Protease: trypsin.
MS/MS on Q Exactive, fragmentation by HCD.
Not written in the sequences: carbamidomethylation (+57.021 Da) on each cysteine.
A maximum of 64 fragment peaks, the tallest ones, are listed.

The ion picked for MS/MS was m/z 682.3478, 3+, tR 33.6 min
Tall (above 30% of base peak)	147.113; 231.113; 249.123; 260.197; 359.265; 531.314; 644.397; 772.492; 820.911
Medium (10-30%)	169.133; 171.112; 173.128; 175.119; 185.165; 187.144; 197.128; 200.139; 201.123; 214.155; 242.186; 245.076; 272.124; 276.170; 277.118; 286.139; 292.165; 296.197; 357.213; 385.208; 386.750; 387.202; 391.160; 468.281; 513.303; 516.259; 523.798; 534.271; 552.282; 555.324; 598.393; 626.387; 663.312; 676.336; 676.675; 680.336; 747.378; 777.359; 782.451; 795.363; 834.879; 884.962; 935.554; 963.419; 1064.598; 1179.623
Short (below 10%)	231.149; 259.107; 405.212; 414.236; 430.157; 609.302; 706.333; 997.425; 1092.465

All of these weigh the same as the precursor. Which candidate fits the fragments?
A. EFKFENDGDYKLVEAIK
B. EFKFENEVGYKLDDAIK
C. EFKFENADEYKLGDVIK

C. Matching b and y ions: 9 for A, 9 for B and 18 for C.

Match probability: 99%
Fragment annotation: {"y1": 147.113, "internal LG": 171.112, "y2-H2O": 242.186, "internal DE": 245.076, "a2": 249.123, "b2-H2O": 259.107, "y2": 260.197, "internal GDV": 272.124, "internal FK": 276.170, "b2": 277.118, "internal LGD": 286.139, "internal YK": 292.165, "y3": 359.265, "internal LGDV": 385.208, "y7++": 386.750, "b3-H2O": 387.202, "internal FEN": 391.160, "b3": 405.212, "internal KLGD": 414.236, "internal ENAD": 430.157, "y8++": 468.281, "y5-H2O": 513.303, "y9-H2O++": 523.798, "y5": 531.314, "b4-H2O": 534.271, "b4": 552.282, "y6-H2O": 626.387, "y6": 644.397, "b5-H2O": 663.312, "prec-H2O+++": 676.336, "prec-NH3+++": 676.675, "y13++": 747.378, "y7": 772.492, "b6-H2O": 777.359, "b6": 795.363, "y14++": 820.911, "b14-H2O++": 834.879, "y15++": 884.962, "y8": 935.554, "b8-H2O": 963.419, "y9": 1064.598, "b9-H2O": 1092.465, "y10": 1179.623}